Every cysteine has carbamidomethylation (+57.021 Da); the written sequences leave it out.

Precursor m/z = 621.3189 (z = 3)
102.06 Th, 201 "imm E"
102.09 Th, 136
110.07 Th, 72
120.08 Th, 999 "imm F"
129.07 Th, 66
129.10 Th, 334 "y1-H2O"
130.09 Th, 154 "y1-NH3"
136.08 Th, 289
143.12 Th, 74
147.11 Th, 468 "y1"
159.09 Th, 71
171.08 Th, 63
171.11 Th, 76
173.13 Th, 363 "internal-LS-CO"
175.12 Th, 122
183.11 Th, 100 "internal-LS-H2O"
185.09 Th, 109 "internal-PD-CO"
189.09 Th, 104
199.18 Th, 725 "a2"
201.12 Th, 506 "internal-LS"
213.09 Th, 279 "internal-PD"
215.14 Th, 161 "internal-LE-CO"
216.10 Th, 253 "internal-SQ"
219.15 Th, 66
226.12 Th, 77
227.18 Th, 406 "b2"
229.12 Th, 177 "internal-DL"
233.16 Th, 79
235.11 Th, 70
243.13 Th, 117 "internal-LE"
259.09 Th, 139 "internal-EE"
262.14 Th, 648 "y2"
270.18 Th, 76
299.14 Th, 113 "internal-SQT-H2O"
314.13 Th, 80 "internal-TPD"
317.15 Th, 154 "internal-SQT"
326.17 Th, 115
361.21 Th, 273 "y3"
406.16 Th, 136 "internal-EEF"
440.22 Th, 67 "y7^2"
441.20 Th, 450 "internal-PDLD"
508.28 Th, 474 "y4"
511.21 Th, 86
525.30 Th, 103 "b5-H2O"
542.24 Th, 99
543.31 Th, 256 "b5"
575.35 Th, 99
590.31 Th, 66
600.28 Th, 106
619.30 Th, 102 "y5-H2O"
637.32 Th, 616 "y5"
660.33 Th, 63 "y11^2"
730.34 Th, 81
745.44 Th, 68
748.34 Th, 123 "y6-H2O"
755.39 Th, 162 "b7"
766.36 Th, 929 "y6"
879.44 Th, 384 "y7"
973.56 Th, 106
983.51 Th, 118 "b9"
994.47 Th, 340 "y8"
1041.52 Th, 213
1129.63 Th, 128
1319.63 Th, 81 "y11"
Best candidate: LLSQTPDLDLEEFVDK (high)
Mods: none
Formula: C83H132N18O30
Explained intensity: 81%
Bonds covered: 11 of 15
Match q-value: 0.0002
Species: Danio rerio
Neutral mass: 1860.935 Da

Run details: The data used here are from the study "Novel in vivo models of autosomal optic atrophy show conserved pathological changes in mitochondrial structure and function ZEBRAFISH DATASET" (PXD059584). The sample was taken from Danio rerio. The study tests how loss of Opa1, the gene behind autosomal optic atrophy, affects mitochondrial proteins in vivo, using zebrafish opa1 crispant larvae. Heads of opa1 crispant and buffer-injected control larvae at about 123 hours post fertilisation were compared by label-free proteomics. Experimental condition: material: larval heads. Digested with trypsin. The peptides were measured on Q Exactive. These are deconvoluted peaks, so an ion of higher charge, the precursor included, can appear at its 1+ m/z.